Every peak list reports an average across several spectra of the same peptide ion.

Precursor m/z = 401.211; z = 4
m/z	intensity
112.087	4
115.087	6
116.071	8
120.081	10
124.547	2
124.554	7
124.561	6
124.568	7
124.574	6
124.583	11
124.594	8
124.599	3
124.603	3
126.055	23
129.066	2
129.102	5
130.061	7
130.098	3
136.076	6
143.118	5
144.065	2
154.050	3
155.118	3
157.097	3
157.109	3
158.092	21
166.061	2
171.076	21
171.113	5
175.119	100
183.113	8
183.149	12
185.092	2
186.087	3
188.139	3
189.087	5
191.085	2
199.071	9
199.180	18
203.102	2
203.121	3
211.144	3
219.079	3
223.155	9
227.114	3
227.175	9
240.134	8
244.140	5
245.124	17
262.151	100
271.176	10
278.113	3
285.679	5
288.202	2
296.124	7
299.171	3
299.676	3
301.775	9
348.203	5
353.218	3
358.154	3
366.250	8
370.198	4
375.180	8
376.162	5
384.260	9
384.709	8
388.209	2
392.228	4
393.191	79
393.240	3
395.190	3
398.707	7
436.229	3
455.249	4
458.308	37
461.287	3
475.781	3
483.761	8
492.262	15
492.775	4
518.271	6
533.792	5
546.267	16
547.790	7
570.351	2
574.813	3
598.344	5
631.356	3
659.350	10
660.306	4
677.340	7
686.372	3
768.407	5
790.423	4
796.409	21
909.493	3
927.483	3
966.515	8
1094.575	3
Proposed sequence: E[Glu->pyro-Glu]SPLHIH[Oxidation]LGQVMSR
Assignment confidence: 70%
Close rivals: E[Glu->pyro-Glu]SPLHIHLGQVM[Oxidation]SR (15%); E[Glu->pyro-Glu]SPLH[Oxidation]IHLGQVMSR (15%)
The doubt is over which residue is modified.
Source protein: Ribosomal RNA small subunit methyltransferase E (rsmE, P0AGL7)
Position in protein: 75-88
Peak identities under the best match: y1+ at 175.12 | y2+ at 262.15 | y3+ at 393.19 | y4+ at 492.26 | y6+ at 677.34 | y7+ at 790.42 | b2+ at 199.07 | b3+ at 296.12 | b5+ at 546.27 | b6+ at 659.35 | y1-H2O+ at 157.11 | y1-NH3+ at 158.09 | y2-H2O+ at 244.14 | y2-NH3+ at 245.12 | y3-H2O+ at 375.18 | y3-NH3+ at 376.16 | y6-NH3+ at 660.31 | b3-H2O+ at 278.11 | a2+ at 171.08 | a5+ at 518.27 | a6+ at 631.36 | int(LG-CO) at 143.12 | int(SP-CO) at 157.10 | int(LG) at 171.11 | int(PL-CO) at 183.15 | int(SP) at 185.09 | int(GQ) at 186.09 | int(MS-CO) at 191.09 | int(PL) at 211.14 | int(MS) at 219.08 | int(LGQ) at 299.17 | int(PLH) at 348.20 | int(PLHI) at 461.29 | imm. R-NH3 at 112.09

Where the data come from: This one is from Escherichia coli. The method of fragmentation was HCD.